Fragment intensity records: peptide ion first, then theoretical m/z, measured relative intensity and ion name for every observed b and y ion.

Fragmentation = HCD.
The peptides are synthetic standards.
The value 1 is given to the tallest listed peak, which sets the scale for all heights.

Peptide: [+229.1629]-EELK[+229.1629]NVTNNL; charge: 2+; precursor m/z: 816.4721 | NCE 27
246.145 0.06 "y2"
359.213 0.20 "b1"
360.188 0.03 "y3"
461.235 0.08 "y4"
488.255 0.22 "b2"
536.824 0.16 "b5++"
586.358 0.54 "b6++"
601.339 0.12 "b3"
636.882 0.43 "b7++"
674.347 0.04 "y6"
693.903 0.70 "b8++"
750.925 1.00 "b9++"
1031.605 0.07 "y7"
1072.640 0.05 "b5"
1144.689 0.10 "y8"
1171.709 0.08 "b6"
1272.756 0.05 "b7"
1273.731 0.08 "y9"

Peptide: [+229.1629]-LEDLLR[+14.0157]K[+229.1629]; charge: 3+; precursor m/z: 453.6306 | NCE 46
273.700 0.01 "y2++"
330.242 0.01 "y3++"
343.254 0.25 "b1"
376.276 0.64 "y1"
386.784 0.14 "y4++"
444.297 0.09 "y5++"
472.297 0.23 "b2"
508.819 0.02 "y6++"
587.324 1.00 "b3"
700.408 0.13 "b4"
813.492 0.03 "b5"

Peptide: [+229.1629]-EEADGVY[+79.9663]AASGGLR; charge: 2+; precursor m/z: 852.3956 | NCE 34
175.119 0.33 "y1"
288.203 0.06 "y2"
345.224 0.08 "y3"
359.213 0.34 "b1"
402.246 0.13 "y4"
488.255 0.36 "b2"
489.278 0.13 "y5"
559.292 0.16 "b3"
560.315 0.07 "y6"
573.253 0.01 "y11++"
631.352 0.05 "y7"
674.319 1.00 "b4"
731.341 0.08 "b5"
830.409 0.15 "b6"
874.382 0.06 "y8"
973.450 0.02 "y9"
1030.472 0.49 "y10"
1073.439 0.03 "b7"
1144.476 0.03 "b8"
1145.499 0.06 "y11"
1215.513 0.04 "b9"
1216.536 0.07 "y12"
1345.578 0.02 "y13"
1416.588 0.01 "b12"
1529.672 0.01 "b13"

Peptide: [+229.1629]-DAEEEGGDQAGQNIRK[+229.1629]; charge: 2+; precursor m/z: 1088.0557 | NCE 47
345.197 1.00 "b1"
376.276 0.35 "y1"
416.234 0.29 "b2"
532.377 0.05 "y2"
545.277 0.38 "b3"
658.368 0.04 "y10++"
674.319 0.15 "b4"
803.362 0.09 "b5"
860.383 0.05 "b6"
917.405 0.03 "b7"
1032.432 0.14 "b8"
1143.680 0.08 "y8"
1160.490 0.04 "b9"
1372.749 0.03 "y11"

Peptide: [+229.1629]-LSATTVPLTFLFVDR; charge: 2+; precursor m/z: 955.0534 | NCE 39
175.119 1.00 "y1"
290.146 0.08 "y2"
343.254 0.61 "b1"
389.214 0.07 "y3"
430.286 0.51 "b2"
501.323 0.32 "b3"
536.283 0.09 "y4"
602.371 0.38 "b4"
649.367 0.08 "y5"
703.419 0.74 "b5"
796.435 0.09 "y6"
802.487 0.90 "b6"
897.483 0.06 "y7"
899.540 0.02 "b7"
1010.567 0.04 "y8"
1012.624 0.07 "b8"
1107.620 0.62 "y9"
1113.672 0.06 "b9"
1206.688 0.14 "y10"
1260.740 0.03 "b10"
1307.736 0.16 "y11"
1373.824 0.03 "b11"
1408.783 0.16 "y12"
1479.821 0.11 "y13"
1566.853 0.28 "y14"

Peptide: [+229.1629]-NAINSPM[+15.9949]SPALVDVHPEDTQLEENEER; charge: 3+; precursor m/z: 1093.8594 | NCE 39
175.119 0.30 "y1"
304.162 0.28 "y2"
344.213 0.36 "b1"
415.250 0.67 "b2"
433.204 0.05 "y3"
528.334 0.59 "b3"
547.247 0.23 "y4"
642.377 0.73 "b4"
676.290 0.23 "y5"
729.409 0.85 "b5"
805.332 0.14 "y6"
813.356 0.07 "y13++"
826.462 0.05 "b6"
918.416 0.12 "y7"
973.497 0.12 "b7"
1046.475 0.07 "y8"
1060.529 0.16 "b8"
1110.524 0.02 "y19++"
1147.523 0.55 "y9"
1228.619 0.03 "b10"
1262.550 0.19 "y10"
1391.592 0.08 "y11"
1488.645 1.00 "y12"
1555.799 0.03 "b13"
1625.704 0.12 "y13"
1724.772 0.07 "y14"
1839.799 0.05 "y15"
1938.868 0.02 "y16"

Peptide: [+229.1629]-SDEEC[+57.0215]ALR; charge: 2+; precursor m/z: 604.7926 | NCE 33
175.119 1.00 "y1"
288.203 0.08 "y2"
317.202 0.12 "b1"
432.229 0.61 "b2"
519.271 0.47 "y4"
561.272 0.30 "b3"
648.313 0.22 "y5"
690.314 0.40 "b4"
777.356 0.57 "y6"
850.345 0.39 "b5"
892.383 0.14 "y7"
921.382 0.84 "b6"
1034.466 0.41 "b7"

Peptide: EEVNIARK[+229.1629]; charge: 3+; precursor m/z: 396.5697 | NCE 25
259.092 0.02 "b2"
266.692 0.04 "y2++"
302.211 0.28 "y3++"
358.753 0.31 "y4++"
376.276 0.06 "y1"
415.774 1.00 "y5++"
465.308 0.73 "y6++"
529.830 0.10 "y7++"

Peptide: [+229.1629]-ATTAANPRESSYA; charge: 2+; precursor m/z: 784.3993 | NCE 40
253.118 0.16 "y2"
301.207 0.61 "b1"
402.255 0.30 "b2"
503.303 0.32 "b3"
506.790 0.16 "b8++"
571.312 0.07 "b9++"
574.340 0.57 "b4"
614.828 0.02 "b10++"
645.377 0.69 "b5"
658.344 0.06 "b11++"
739.875 0.06 "b12++"
759.420 1.00 "b6"
809.379 0.41 "y7"
856.473 0.05 "b7"
923.422 0.09 "y8"
994.459 0.16 "y9"
1065.496 0.15 "y10"
1166.544 0.15 "y11"
1267.591 0.23 "y12"

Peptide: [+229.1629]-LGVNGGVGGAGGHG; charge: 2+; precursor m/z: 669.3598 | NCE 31
213.098 0.71 "y2"
270.120 0.22 "y3"
327.141 0.33 "y4"
343.254 0.18 "b1"
398.178 0.24 "y5"
455.200 0.12 "y6"
499.344 0.15 "b3"
512.221 0.36 "y7"
631.844 1.00 "b13++"
725.333 0.10 "y10"
727.430 0.20 "b6"
826.498 0.29 "b7"
839.375 0.07 "y11"
883.520 0.07 "b8"
940.541 0.47 "b9"
995.465 0.11 "y13"
1011.578 0.25 "b10"
1068.600 0.19 "b11"
1125.621 0.61 "b12"

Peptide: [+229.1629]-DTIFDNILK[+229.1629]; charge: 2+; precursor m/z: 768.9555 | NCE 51
345.197 1.00 "b1"
376.276 0.25 "y1"
446.245 0.73 "b2"
489.360 0.12 "y2"
559.329 0.24 "b3"
602.444 0.02 "y3"
706.397 0.07 "b4"
716.487 0.02 "y4"
821.424 0.25 "b5"
935.467 0.05 "b6"

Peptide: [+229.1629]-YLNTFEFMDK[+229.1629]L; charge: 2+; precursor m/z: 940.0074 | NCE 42
393.234 1.00 "b1"
489.360 0.80 "y2"
506.318 0.39 "b2"
604.387 0.15 "y3"
620.361 0.43 "b3"
721.408 0.28 "b4"
735.427 0.13 "y4"
868.477 0.14 "b5"
882.496 0.12 "y5"
997.519 0.23 "b6"
1011.538 0.09 "y6"
1144.588 0.09 "b7"
1390.655 0.06 "b9"